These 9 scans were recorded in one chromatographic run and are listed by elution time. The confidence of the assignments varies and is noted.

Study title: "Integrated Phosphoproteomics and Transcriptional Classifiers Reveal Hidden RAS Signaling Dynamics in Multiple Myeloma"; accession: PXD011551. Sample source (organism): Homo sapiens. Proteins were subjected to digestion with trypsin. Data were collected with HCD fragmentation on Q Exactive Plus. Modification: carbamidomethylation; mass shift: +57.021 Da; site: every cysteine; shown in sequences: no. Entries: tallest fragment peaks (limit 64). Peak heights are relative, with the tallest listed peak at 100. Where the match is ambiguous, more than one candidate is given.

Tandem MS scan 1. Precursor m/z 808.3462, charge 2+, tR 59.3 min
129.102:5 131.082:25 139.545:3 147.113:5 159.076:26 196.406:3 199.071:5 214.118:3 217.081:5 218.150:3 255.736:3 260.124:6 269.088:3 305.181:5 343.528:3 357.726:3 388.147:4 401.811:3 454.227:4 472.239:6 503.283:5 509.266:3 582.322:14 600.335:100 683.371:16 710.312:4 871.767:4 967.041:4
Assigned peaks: 147.113 -> y1, 218.150 -> y2, 305.181 -> y3, 503.283 -> y5, 600.335 -> y6, 159.076 -> b2, 260.124 -> b3, 129.102 -> y1-H2O, 582.322 -> y6-H2O, 683.371 -> y7-H3PO4, 131.082 -> a2, 199.071 -> int TD-H2O, 217.081 -> int TD, 388.147 -> int TDGN, 454.227 -> int PPTSA
Top candidate: SATDGNTSTT(+79.97)PPTSAK (75%) or SATDGNTS(+79.97)TTPPTSAK (10%) or SATDGNT(+79.97)STTPPTSAK (5%)
Too few site-determining ions to place the modification firmly.

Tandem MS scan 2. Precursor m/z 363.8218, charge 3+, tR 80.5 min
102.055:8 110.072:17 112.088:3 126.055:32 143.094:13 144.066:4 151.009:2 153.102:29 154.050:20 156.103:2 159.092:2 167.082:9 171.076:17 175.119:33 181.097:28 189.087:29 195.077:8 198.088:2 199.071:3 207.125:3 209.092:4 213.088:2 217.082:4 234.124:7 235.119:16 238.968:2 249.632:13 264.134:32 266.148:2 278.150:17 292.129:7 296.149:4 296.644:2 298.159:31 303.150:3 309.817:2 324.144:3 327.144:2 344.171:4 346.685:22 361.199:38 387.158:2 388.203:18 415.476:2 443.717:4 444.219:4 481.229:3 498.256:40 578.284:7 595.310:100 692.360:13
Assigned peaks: 175.119 -> y1, 361.199 -> y2, 498.256 -> y3, 249.632 -> y3++, 595.310 -> y4, 298.159 -> y4++, 692.360 -> y5, 346.685 -> y5++, 217.082 -> b2, 344.171 -> y2-NH3, 481.229 -> y3-NH3, 578.284 -> y4-NH3, 388.203 -> y6-H3PO4++, 199.071 -> b2-H2O, 189.087 -> a2, 207.125 -> int PH-CO, 235.119 -> int PH, 296.149 -> int HW-CO, 324.144 -> int HW, 102.055 -> Imm-E, 110.072 -> Imm-H, 112.088 -> Imm-R-NH3, 159.092 -> Imm-W
Top candidate: SET(+79.97)PPHWR (98%)
Elemental formula: C45H65N14O16P | Theoretical neutral mass: 1088.4441 Da | Precursor error: -0.4 ppm | Share of listed intensity explained: 62%

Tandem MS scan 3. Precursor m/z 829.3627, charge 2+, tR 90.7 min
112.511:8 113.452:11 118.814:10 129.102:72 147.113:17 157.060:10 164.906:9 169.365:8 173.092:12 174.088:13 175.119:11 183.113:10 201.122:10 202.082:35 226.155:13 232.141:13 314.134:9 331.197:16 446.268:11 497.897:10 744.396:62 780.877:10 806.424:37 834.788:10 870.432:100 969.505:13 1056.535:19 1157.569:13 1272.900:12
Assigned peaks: 175.119 -> y1, 232.141 -> y2, 446.268 -> y4, 744.396 -> y7, 202.082 -> b2, 969.505 -> y10-H3PO4, 1056.535 -> y11-H3PO4, 174.088 -> a2
Top candidate: NSSNTSVGS(+79.97)PSNTIGR (99%)
Elemental formula: C61H105N22O30P | Theoretical neutral mass: 1656.7105 Da | Precursor error: +0.2 ppm | Share of listed intensity explained: 30%

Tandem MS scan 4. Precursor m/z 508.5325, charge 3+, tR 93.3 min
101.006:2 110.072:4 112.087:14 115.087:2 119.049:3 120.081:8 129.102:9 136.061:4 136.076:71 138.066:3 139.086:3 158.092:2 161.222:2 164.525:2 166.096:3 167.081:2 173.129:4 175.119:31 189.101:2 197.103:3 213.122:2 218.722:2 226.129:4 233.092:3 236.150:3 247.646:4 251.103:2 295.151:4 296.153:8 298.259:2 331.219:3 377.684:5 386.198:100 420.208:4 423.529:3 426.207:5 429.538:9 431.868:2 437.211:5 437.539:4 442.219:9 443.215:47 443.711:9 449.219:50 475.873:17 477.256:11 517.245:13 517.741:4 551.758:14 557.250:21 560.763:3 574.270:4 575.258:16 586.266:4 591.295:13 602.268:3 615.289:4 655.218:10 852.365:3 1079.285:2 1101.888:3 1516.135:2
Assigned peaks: 175.119 -> y1, 331.219 -> y2, 247.646 -> y3++, 386.198 -> y5++, 443.711 -> y6++, 517.245 -> y7++, 158.092 -> y1-NH3, 477.256 -> y3-NH3, 591.295 -> y4-NH3, 296.153 -> y4-NH3++, 377.684 -> y5-NH3++, 551.758 -> y8-H3PO4++, 226.129 -> b2-H3PO4, 655.218 -> b5-H3PO4, 475.873 -> p-H3PO4+++, 112.087 -> Imm-R-NH3, 120.081 -> Imm-F, 136.076 -> Imm-Y
Top candidate: S(+79.97)RS(+79.97)FDYNYRR (99%)
Elemental formula: C59H88N20O24P2 | Theoretical neutral mass: 1522.5756 Da | Precursor error: +0.1 ppm | Share of listed intensity explained: 55%

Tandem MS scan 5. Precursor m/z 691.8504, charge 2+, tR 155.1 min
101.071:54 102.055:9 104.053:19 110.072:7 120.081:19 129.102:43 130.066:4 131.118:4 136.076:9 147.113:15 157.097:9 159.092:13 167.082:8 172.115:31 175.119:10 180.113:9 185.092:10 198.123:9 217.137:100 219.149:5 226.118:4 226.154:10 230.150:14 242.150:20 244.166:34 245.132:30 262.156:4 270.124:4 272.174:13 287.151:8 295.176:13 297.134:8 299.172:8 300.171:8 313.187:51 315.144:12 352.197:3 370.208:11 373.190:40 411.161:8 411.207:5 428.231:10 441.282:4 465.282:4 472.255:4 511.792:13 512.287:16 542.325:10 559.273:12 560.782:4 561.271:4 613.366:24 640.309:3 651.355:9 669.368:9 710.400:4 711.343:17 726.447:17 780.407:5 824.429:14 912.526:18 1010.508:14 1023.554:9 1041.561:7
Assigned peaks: 147.113 -> y1, 244.166 -> y2, 411.161 -> y3, 640.309 -> y5, 711.343 -> y6, 824.429 -> y7, 1010.508 -> y8, 245.132 -> b2, 373.190 -> b3, 559.273 -> b4, 129.102 -> y1-H2O, 226.154 -> y2-H2O, 313.187 -> y3-H3PO4, 441.282 -> y4-H3PO4, 542.325 -> y5-H3PO4, 613.366 -> y6-H3PO4, 726.447 -> y7-H3PO4, 912.526 -> y8-H3PO4, 560.782 -> y9-H2O++, 1041.561 -> b9-H3PO4, 217.137 -> a2, 230.150 -> int TK, 242.150 -> int LQ, 272.174 -> int WL-CO, 287.151 -> int QW-CO, 300.171 -> int WL, 315.144 -> int QW, 428.231 -> int LQW, 472.255 -> int WLAT, 101.071 -> Imm-Q, 104.053 -> Imm-M, 159.092 -> Imm-W
Top candidate: MLQWLATKS(+79.97)PK (99%)
Elemental formula: C60H100N15O18PS | Theoretical neutral mass: 1381.6829 Da | Precursor error: +2.4 ppm | Share of listed intensity explained: 70%

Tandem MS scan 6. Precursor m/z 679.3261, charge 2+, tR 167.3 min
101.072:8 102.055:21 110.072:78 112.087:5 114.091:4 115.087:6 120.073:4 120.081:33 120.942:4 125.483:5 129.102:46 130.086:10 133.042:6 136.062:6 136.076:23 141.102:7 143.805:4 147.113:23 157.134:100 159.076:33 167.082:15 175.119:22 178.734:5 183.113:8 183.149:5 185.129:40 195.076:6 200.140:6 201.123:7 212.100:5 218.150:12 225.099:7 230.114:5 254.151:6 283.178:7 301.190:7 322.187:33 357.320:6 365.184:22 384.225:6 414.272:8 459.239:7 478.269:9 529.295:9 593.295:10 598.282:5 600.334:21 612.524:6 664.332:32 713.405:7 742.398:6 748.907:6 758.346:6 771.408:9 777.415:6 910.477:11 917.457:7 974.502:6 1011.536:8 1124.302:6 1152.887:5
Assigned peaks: 147.113 -> y1, 218.150 -> y2, 365.184 -> y3, 478.269 -> y4, 593.295 -> y5, 664.332 -> y6, 777.415 -> y7, 185.129 -> b2, 129.102 -> y1-H2O, 130.086 -> y1-NH3, 200.140 -> y2-H2O, 201.123 -> y2-NH3, 414.272 -> y4-CH4SO, 529.295 -> y5-CH4SO, 600.334 -> y6-CH4SO, 459.239 -> y9-H3PO4++, 974.502 -> y10-H3PO4, 157.134 -> a2, 212.100 -> int TGA-H2O, 230.114 -> int TGA
Top candidate: AITGAS(+79.97)LADIM(+15.99)AK (90%) or AIT(+79.97)GASLADIM(+15.99)AK (5%)
Too few site-determining ions to place the modification firmly.
Elemental formula: C54H97N14O22PS | Theoretical neutral mass: 1356.6360 Da | Precursor error: +1.2 ppm | Share of listed intensity explained: 45%

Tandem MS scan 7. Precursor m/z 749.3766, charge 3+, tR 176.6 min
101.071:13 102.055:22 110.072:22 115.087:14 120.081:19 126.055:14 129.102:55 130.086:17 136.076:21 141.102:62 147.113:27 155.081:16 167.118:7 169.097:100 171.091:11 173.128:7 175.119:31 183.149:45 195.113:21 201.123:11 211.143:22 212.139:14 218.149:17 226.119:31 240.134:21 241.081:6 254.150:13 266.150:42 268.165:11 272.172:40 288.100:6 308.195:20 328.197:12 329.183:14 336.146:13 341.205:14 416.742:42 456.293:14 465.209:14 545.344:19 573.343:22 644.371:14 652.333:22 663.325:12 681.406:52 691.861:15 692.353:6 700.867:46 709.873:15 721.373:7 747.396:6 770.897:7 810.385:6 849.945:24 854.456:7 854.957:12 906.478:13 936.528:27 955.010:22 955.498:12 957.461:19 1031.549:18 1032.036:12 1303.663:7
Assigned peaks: 147.113 -> y1, 218.149 -> y2, 644.371 -> y6, 169.097 -> b2, 240.134 -> b3, 129.102 -> y1-H2O, 130.086 -> y1-NH3, 201.123 -> y2-NH3, 328.197 -> y3-H2O, 329.183 -> y3-NH3, 721.373 -> y14-H3PO4++, 849.945 -> y17-H3PO4++, 906.478 -> y18-H3PO4++, 955.010 -> y19-H3PO4++, 141.102 -> a2, 212.139 -> a3, 266.150 -> int PAP, 268.165 -> int PLG, 101.071 -> Imm-Q
Top candidate: APAPLGTVADSLRAS(+79.97)DGQLQAK (65%) or APAPLGTVADS(+79.97)LRASDGQLQAK (25%)
Too few site-determining ions to place the modification firmly.

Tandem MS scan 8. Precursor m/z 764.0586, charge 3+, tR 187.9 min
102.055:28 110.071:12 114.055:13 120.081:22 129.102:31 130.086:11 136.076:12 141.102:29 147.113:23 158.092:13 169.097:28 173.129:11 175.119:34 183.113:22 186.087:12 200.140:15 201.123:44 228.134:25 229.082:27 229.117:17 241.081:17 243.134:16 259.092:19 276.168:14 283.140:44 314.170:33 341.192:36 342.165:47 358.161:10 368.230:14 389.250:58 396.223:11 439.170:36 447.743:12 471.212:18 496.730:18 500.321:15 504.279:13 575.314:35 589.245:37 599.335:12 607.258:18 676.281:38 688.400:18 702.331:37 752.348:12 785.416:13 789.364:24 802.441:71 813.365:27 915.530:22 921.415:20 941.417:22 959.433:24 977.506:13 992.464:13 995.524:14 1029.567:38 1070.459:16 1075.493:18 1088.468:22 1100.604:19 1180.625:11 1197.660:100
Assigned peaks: 175.119 -> y1, 276.168 -> y2, 389.250 -> y3, 504.279 -> y4, 575.314 -> y5, 688.400 -> y6, 802.441 -> y7, 915.530 -> y8, 1029.567 -> y9, 1100.604 -> y10, 1197.660 -> y11, 599.335 -> y11++, 439.170 -> b3, 607.258 -> b5, 921.415 -> b8, 992.464 -> b9, 496.730 -> b9++, 158.092 -> y1-NH3, 785.416 -> y7-NH3, 1180.625 -> y11-NH3, 341.192 -> b3-H3PO4, 589.245 -> b5-H2O, 676.281 -> b6-H2O, 789.364 -> b7-H2O, 447.743 -> b9-H3PO4++, 995.524 -> b10-H3PO4, 1075.493 -> b10-H2O, 141.102 -> int PA-CO, 169.097 -> int PA, 173.129 -> int SI-CO, 183.113 -> int SI-H2O, 186.087 -> int NA, 200.140 -> int IN-CO, 201.123 -> int SI, 228.134 -> int IN, 229.117 -> int DL, 283.140 -> int PAN, 396.223 -> int PANI
Top candidate: TRT(+79.97)PASINATPANINLADLTR (95%)
Elemental formula: C93H161N30O35P | Theoretical neutral mass: 2289.1478 Da | Precursor error: +2.7 ppm | Share of listed intensity explained: 65%

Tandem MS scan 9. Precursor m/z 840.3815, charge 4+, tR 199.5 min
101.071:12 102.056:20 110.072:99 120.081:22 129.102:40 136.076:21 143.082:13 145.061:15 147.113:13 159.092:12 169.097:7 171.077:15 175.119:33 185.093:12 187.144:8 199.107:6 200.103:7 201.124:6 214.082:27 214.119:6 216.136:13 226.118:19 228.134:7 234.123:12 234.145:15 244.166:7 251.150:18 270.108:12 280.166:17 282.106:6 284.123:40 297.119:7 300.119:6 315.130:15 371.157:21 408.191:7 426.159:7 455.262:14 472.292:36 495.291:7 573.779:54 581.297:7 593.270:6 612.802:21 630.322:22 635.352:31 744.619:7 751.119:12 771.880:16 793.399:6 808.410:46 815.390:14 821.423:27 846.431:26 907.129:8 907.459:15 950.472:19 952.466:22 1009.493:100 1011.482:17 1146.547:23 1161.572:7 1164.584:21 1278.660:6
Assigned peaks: 175.119 -> y1, 472.292 -> y4, 635.352 -> y5, 821.423 -> y6, 952.466 -> y7, 1009.493 -> y8, 1146.547 -> y9, 573.779 -> y9++, 630.322 -> y10++, 771.880 -> y13++, 815.390 -> y14++, 145.061 -> b2, 455.262 -> y4-NH3, 228.134 -> y4-NH3++, 214.082 -> b3-H3PO4, 315.130 -> b4-H3PO4, 1011.482 -> b10-H3PO4, 169.097 -> int PA, 185.093 -> int SP, 199.107 -> int PT, 201.124 -> int SL, 226.118 -> int PQ, 251.150 -> int LH, 284.123 -> int PAD, 371.157 -> int SPAD, 101.071 -> Imm-Q, 102.056 -> Imm-E, 110.072 -> Imm-H, 136.076 -> Imm-Y, 159.092 -> Imm-W
Top candidate: SGS(+79.97)TESLNPRPQT(+79.97)TISPADLHGMWYPTVR (15%) or SGS(+79.97)TESLNPRPQTT(+79.97)ISPADLHGMWYPTVR (15%) or SGS(+79.97)TESLNPRPQTTIS(+79.97)PADLHGMWYPTVR (15%) or SGS(+79.97)TES(+79.97)LNPRPQTTISPADLHGMWYPTVR (10%)
Too few site-determining ions to place the modification firmly.